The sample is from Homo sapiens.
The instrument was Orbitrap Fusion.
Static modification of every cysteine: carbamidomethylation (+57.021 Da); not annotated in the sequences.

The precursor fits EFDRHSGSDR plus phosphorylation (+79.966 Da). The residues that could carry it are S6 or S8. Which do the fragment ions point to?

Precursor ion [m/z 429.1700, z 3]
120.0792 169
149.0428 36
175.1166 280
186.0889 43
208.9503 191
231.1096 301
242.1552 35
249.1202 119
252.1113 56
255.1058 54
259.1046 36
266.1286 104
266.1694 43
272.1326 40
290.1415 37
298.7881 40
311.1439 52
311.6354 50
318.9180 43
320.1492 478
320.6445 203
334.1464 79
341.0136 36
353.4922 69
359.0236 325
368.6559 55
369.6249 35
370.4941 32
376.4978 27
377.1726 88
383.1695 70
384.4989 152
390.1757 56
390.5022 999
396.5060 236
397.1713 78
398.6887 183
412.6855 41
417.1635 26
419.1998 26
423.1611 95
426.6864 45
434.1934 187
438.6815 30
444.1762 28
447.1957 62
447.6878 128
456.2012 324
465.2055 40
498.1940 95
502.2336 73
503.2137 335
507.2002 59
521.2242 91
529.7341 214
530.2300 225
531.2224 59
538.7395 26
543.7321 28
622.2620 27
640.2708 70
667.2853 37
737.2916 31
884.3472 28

The ion evidence from y(3) at 377.1726 and y(4) at 434.1934 matches a modified S6 and not a modification on S8. The peptide is EFDRHS[+79.9663]GSDR, with the modification on S6.

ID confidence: confident
Assignments:
120.0792,imm(F)
175.1166,y(1)
249.1202,a(2)
252.1113,y(5)-H3PO4 2+
259.1046,b(2)-H2O
272.1326,y(2)-H2O
290.1415,y(2)
298.7881,y(7) 3+
334.1464,b(5)-H2O 2+
369.6249,y(6) 2+
377.1726,y(3)
396.5060,precursor-H3PO4 3+
398.6887,y(7)-H3PO4 2+
417.1635,y(4)-NH3
419.1998,int(FDR)
423.1611,precursor-H2O 3+
434.1934,y(4)
456.2012,y(8)-H3PO4 2+
503.2137,y(5)-H3PO4
507.2002,b(9)-H3PO4 2+
529.7341,y(9)-H3PO4 2+
530.2300,b(4)-H2O
640.2708,y(6)-H3PO4
667.2853,b(5)-H2O